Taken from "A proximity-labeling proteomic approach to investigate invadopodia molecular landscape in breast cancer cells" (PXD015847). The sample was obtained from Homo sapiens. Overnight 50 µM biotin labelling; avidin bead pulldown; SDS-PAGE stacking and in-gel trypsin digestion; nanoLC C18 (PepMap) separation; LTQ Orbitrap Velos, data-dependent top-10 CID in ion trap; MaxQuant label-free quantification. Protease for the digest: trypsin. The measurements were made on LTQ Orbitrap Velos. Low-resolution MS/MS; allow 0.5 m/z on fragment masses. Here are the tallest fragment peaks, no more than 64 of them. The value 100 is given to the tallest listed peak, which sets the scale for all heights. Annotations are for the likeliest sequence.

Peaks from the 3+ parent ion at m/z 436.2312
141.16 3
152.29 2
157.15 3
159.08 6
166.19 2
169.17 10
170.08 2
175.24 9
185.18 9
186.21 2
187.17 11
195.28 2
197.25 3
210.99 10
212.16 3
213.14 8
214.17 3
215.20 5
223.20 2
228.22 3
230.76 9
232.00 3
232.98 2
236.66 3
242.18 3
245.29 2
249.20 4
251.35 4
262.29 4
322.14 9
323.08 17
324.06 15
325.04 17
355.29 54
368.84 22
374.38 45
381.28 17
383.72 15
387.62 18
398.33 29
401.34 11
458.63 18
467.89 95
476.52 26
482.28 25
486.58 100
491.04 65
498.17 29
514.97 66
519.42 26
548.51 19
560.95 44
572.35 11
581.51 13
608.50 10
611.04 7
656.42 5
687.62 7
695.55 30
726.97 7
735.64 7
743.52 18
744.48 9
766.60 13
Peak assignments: 467.89: y(8) 2+ | 374.38: y(9) 3+ | 560.95: y(9) 2+ | 695.55: y(5) | 383.72: y(6) 2+ | 766.60: y(6) | 187.17: b(2) | 608.50: y(4)
Top candidate: EGWAPASYLK(cam)K, 60%; EGWAPASYLKK(cam), 10%
Neutral mass: 1305.672 Da